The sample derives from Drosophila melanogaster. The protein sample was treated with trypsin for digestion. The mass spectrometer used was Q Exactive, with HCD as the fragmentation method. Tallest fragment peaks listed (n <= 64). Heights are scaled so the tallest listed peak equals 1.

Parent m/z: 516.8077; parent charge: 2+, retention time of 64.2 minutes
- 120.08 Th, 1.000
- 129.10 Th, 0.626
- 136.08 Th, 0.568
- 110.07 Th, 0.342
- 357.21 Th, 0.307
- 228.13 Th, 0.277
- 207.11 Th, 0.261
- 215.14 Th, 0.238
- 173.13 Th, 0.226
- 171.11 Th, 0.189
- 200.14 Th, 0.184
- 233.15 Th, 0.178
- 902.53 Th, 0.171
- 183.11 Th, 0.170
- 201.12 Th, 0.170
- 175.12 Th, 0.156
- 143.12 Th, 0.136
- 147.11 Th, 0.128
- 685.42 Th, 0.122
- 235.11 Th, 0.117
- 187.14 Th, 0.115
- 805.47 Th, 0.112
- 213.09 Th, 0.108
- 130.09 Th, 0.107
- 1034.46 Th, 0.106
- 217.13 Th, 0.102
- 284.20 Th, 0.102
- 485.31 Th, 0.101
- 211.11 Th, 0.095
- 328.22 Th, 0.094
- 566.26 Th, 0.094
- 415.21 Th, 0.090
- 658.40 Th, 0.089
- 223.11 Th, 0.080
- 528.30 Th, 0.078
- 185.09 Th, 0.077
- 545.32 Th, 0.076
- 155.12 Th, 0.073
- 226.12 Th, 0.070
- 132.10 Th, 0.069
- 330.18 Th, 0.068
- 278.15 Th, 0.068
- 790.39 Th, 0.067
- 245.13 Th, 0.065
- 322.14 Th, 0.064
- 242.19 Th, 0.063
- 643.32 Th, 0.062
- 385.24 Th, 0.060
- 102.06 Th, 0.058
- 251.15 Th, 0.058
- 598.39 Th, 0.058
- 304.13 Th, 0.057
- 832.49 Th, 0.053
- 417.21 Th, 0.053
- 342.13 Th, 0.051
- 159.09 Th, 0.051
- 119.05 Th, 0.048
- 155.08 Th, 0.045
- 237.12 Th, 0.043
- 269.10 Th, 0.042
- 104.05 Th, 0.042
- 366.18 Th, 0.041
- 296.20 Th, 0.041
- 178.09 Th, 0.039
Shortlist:
1. LSFSLKPGAL | 99%
Mods: none
Molecular formula: C49H81N11O13
Mass error: -0.7 ppm
Share of listed intensity explained: 30%
Backbone bonds with an ion: 6 of 9
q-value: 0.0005
Order taken from the database: L1-S2, P7-A9
Annotation: 132.10 is y1, 357.21 is y4, 485.31 is y5, 598.39 is y6, 685.42 is y7, 832.49 is y8, 201.12 is b2, 183.11 is b2-H2O, 330.18 is b3-H2O, 417.21 is b4-H2O, 173.13 is a2, 226.12 is int. PGA, 304.13 is int. SFS-H2O, 322.14 is int. SFS, 120.08 is F immonium